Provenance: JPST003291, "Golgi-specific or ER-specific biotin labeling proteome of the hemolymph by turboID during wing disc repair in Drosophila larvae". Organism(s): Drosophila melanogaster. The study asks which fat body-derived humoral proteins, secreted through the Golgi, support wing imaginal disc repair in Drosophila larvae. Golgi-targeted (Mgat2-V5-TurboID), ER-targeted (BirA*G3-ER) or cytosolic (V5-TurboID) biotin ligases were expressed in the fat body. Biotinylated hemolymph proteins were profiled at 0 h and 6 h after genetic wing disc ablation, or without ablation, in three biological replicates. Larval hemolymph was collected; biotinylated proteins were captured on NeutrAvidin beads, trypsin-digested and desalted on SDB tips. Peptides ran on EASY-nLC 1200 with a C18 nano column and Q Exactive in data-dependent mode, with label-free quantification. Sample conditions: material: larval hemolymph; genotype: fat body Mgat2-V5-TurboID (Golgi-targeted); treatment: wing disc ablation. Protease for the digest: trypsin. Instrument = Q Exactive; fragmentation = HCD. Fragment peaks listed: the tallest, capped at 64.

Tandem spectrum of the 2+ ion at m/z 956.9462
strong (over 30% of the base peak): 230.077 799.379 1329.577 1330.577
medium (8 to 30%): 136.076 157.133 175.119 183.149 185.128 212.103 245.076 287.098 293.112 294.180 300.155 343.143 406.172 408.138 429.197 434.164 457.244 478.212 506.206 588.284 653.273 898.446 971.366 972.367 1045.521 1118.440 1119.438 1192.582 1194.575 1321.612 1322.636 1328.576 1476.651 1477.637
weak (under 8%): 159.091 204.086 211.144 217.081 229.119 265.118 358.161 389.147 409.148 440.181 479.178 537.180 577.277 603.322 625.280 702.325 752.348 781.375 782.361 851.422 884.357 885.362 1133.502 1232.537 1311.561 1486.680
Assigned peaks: 294.18 [y2 +FK] | 457.24 [y3 +Y] | 588.28 [y4 +M] | 702.33 [y5 +N] | 799.38 [y6 +P] | 898.45 [y7 +V] | 1045.52 [y8 +F] | 1192.58 [y9 +F] | 1321.61 [y10 +E] | 185.13 [b2 +AI] | 300.16 [b3 +D] | 429.20 [b4 +E] | 157.13 [a2] | 343.14 [int(PNM)] | 358.16 [int(IDE)] | 408.14 [int(DEY)] | 440.18 [int(YEF)] | 506.21 [int(PNMY)] | 537.18 [int(DEYE)] | 653.27 [int(PNMYF)] | 136.08 [imm Y]
Interpretation: AIDEYEFFVPNMYFK
Match probability: 99%
Alternatives: -
Modifications: none | Formula: C93H125N17O25S | Calculated monoisotopic mass: 1911.8753 Da | Error: +1.3 ppm | Matched intensity: 39% | Protein match: Larval serum protein 1 beta chain (Lsp1beta, P11996) | Species: Drosophila melanogaster | Precursor neutral mass: 1911.878 Da